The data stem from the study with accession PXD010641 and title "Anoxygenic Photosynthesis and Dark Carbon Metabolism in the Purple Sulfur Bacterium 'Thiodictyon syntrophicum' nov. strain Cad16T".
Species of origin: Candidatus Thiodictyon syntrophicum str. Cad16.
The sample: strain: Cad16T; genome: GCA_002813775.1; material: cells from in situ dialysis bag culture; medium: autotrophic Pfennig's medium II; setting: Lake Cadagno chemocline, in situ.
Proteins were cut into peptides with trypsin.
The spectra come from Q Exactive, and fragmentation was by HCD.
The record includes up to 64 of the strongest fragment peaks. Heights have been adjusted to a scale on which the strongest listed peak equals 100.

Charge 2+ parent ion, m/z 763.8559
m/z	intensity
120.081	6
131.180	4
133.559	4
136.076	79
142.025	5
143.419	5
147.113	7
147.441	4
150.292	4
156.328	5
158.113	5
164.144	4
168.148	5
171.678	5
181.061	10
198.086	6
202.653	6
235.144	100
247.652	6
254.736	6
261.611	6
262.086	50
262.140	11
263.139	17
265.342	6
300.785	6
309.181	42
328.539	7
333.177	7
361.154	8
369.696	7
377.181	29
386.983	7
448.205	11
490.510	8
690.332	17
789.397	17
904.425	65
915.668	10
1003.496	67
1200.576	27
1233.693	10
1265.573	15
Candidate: YVNM[Oxidation]VDVLEDADK
How sure: very strong, 99%
Modified residues: oxidation on M4
Molecular formula: C65H103N15O25S
Intensity explained: 72%
Bonds covered: 10 of 12
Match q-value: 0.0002
Organism: Candidatus Thiodictyon
Explained peaks: y1 +K = 147.113; y2 +D = 262.140; y3 +A = 333.177; y4 +D = 448.205; y6 +LE = 690.332; y7 +V = 789.397; y8 +D = 904.425; y9 +V = 1003.496; b2 +YV = 263.139; b3 +N = 377.181; b11 = 1265.573; y11-CH4SO = 1200.576; a2 = 235.144; internal NM[Oxidation] = 262.086; internal VNM[Oxidation] = 361.154; immonium Y = 136.076